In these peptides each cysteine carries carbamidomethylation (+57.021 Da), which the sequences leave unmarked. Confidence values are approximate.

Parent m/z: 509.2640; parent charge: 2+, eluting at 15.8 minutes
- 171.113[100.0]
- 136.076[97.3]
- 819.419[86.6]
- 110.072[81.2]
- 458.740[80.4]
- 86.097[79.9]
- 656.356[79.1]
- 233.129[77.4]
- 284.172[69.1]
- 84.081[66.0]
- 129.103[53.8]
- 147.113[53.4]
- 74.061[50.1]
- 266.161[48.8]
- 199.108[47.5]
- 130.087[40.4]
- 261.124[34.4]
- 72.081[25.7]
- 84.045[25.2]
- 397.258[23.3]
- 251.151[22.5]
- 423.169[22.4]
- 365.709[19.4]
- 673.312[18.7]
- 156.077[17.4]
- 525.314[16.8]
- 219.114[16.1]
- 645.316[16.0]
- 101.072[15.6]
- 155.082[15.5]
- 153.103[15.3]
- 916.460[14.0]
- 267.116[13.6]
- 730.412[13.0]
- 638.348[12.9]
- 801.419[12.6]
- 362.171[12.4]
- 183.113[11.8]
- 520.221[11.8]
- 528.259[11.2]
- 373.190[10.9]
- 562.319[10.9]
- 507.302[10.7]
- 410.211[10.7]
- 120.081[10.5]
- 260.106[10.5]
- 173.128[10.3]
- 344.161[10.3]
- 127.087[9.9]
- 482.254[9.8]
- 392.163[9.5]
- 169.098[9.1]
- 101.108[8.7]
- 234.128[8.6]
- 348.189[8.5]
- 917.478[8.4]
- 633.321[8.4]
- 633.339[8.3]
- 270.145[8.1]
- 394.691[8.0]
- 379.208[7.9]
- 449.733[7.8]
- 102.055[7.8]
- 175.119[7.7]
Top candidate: TPYMQLHK
How sure: confident
Modified residues: none; Elemental formula: C46H72N12O12S; Matched intensity: 79%; Backbone bonds with an ion: 7 of 7; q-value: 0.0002; Protein: Small exported membrane protein 1 (PF3D7_0702400, Q8IC43); Position in protein: 45-52; Species: Plasmodium falciparum; Observed mass: 1016.513 Da
Identified fragments: 74.061: a1 | 84.045: imm(Q-NH3) | 84.081: imm(K-NH3) | 86.097: imm(L/I) | 101.072: imm(Q) | 101.108: imm(K) | 110.072: imm(H) | 129.103: y1-H2O | 130.087: y1-NH3 | 136.076: imm(Y) | 147.113: y1 | 171.113: a2 | 199.108: b2 | 233.129: internal PY-CO | 251.151: internal LH | 260.106: internal MQ | 261.124: internal PY | 266.161: y2-H2O | 284.172: y2 | 344.161: b3-H2O | 362.171: b3 | 373.190: internal MQL | 379.208: internal QLH | 392.163: internal PYM | 397.258: y3 | 410.211: y6²⁺ | 423.169: internal YMQ | 458.740: y7²⁺ | 507.302: y4-H2O | 520.221: internal PYMQ | 525.314: y4 | 656.356: y5 | 819.419: y6

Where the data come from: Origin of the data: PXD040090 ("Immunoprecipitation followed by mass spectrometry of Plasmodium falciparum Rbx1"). The sample comes from Plasmodium falciparum 3D7. The sample: genotype: episomal PfRbx1-myc expression; treatment: Myc-Trap immunoprecipitation; extract: anti-Myc immunoprecipitate eluate. Digestion of the proteins employed trypsin. Fragment spectra were generated by HCD and measured on Q Exactive HF.